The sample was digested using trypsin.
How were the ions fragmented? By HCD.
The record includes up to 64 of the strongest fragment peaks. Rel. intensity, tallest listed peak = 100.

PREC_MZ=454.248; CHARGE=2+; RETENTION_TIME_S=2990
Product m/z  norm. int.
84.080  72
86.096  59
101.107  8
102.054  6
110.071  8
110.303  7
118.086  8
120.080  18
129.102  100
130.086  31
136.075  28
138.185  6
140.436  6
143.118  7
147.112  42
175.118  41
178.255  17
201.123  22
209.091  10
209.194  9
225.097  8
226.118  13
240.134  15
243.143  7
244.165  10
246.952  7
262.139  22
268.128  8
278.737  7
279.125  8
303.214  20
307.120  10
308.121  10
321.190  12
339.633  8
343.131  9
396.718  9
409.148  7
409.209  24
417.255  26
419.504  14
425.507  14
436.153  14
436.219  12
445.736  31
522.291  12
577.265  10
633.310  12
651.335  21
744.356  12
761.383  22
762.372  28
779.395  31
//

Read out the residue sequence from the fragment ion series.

Precursor record: m/z 454.248 | charge 2+ | neutral mass 906.481 Da.

y-ion ladder, read starting at the C-terminus, from H2O plus a proton (19.018):
y1 147.112: +128.094 = K
y2 262.139: +115.027 = D
y3 409.209: +147.070 = F
y4 522.291: +113.082 = L/I
y5 651.335: +129.044 = E
y6 779.395: +128.060 = Q
Interval from the last y ion to the full peptide (MH+): 128.09 = K

The peptide comes out as KQEIFDK, calculated mass 906.481 Da. The steps do not tell L from I, so the letters chosen there are not shown by the ladders.

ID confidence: secure
Peak labels: y1+ = 147.112; y2+ = 262.139; y3+ = 409.209; y4+ = 522.291; y5+ = 651.335; y6+ = 779.395; b6+ = 761.383; y1-H2O+ = 129.102; y1-NH3+ = 130.086; y6-NH3+ = 762.372; b2-NH3+ = 240.134; b6-NH3+ = 744.356; a1+ = 101.107; prec-NH3++ = 445.736; K-NH3 immonium = 84.080; L/I immonium = 86.096; E immonium = 102.054; F immonium = 120.080